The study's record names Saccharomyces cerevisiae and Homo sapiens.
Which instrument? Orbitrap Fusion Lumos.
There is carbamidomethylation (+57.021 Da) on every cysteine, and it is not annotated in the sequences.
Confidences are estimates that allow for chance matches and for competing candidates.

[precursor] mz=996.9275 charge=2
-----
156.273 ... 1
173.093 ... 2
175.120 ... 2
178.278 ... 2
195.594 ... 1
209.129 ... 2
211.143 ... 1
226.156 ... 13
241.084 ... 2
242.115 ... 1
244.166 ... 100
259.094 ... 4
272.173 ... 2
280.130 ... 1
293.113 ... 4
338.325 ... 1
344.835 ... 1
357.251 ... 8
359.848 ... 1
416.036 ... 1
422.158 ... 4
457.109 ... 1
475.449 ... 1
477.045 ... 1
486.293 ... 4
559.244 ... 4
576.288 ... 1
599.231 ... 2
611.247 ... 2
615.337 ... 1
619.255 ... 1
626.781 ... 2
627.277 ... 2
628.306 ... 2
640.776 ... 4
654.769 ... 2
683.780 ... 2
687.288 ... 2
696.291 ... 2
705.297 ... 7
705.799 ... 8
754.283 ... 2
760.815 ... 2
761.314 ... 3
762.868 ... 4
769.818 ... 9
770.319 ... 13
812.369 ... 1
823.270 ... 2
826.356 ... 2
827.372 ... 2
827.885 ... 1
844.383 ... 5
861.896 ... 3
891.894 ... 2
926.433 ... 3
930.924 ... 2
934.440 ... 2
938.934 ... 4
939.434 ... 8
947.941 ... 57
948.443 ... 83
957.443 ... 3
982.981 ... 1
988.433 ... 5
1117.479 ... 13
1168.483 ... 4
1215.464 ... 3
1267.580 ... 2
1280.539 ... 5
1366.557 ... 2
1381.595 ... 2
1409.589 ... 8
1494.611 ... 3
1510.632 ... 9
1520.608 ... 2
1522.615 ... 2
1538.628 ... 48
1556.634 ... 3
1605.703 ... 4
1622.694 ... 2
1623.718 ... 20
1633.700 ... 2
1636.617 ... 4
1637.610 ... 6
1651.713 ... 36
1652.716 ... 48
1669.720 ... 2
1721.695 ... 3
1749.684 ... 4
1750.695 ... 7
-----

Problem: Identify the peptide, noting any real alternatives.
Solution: TAS[+79.9663]ETRSEGSEYEEIPK (0.85); else T[+79.9663]ASETRSEGSEYEEIPK (0.10)

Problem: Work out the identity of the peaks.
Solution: 244.17 y2; 948.44 precursor-H3PO4++ 13C; 947.94 precursor-H3PO4++; 1538.63 b14-H3PO4; 1652.72 b15-H3PO4 13C; 1651.71 b15-H3PO4; 226.16 y2-H2O; 1117.48 b11-H3PO4; 770.32 b14-H3PO4++ 13C; 769.82 b14-H3PO4++; 705.80 b13-H3PO4++ 13C; 1409.59 b13-H3PO4; 357.25 y3; 1750.70 b15 13C; 705.30 b13-H3PO4++; 1637.61 b14 13C; 988.43 precursor-NH3++; 844.38 b8-H3PO4; 1280.54 b12-H3PO4; 559.24 b11-H3PO4++; 422.16 int. EYE; 293.11 int. EY; 1636.62 b14; 762.87 y13++; 1749.68 b15; 486.29 y4; 259.09 int. EE; 640.78 b12-H3PO4++; 1721.70 a15; 1215.46 b11; 861.90 y15-H3PO4++; 628.31 b6-H3PO4; 599.23 b11-H2O++; 826.36 b15-H3PO4++; 827.37 y14++; 1267.58 y11; 754.28 b13++; 241.08 int. EE-H2O; 173.09 b2; 827.89 y14++ 13C; 615.34 y5; 242.12 b3-H3PO4; 211.14 int. IP

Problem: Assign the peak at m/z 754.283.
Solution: Peak m/z 754.283 -> b13++: the first 13 residues (TASETRSEGSEYE), charge 2+.

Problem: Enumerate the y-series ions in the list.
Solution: y2, y3, y4, y5, y11, y13 and y14.